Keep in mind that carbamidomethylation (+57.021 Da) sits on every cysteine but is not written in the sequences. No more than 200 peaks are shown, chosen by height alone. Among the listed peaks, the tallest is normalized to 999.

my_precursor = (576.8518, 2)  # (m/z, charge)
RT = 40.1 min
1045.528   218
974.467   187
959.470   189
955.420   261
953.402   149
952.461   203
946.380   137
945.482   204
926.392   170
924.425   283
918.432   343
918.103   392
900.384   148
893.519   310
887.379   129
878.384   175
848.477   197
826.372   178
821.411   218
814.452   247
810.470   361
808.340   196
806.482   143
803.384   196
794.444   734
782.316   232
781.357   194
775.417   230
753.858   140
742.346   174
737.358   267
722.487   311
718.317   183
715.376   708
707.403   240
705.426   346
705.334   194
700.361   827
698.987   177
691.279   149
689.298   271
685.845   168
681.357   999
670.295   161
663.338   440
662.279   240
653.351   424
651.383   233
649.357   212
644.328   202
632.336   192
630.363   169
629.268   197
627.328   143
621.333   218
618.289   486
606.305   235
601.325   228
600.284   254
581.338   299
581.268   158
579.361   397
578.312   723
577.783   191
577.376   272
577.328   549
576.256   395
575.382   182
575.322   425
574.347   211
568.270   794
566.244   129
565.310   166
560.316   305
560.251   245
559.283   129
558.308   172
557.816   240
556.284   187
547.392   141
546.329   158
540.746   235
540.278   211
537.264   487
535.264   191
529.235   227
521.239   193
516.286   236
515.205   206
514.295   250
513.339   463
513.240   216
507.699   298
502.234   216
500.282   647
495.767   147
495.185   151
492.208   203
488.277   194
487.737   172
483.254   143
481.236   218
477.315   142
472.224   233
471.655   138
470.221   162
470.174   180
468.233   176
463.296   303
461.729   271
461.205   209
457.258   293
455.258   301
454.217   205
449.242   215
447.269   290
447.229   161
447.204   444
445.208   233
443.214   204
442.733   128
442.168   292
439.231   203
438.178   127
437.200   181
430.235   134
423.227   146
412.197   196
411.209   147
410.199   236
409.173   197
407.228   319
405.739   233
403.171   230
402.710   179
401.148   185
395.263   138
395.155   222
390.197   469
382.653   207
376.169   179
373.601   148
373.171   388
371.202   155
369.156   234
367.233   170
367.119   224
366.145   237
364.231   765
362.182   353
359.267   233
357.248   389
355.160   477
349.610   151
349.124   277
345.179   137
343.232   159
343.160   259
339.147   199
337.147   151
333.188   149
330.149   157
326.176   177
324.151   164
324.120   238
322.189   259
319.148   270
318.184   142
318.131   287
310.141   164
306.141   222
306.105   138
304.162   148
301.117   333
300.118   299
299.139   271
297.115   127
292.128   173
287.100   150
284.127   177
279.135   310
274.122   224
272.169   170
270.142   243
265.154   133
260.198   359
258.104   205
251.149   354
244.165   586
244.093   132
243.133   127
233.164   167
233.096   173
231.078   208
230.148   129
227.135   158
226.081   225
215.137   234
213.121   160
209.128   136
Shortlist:
1) STELHLLVLK | 0.98
Modifications: none; Chemical formula: C53H93N13O15; Calculated monoisotopic mass: 1151.6914 Da
Peak annotations:
260.198	y2
300.118	b3-H2O
318.131	b3
359.267	y3
540.278	a5
568.270	b5
681.357	b6
722.487	y6
794.444	b7
893.519	b8

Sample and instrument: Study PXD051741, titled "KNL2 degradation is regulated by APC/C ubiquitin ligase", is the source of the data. Taxon: Arabidopsis thaliana. Sample details: extract: IgG bead affinity purification, in-gel tryptic digest. The protein sample was treated with trypsin for digestion. Recorded on maXis.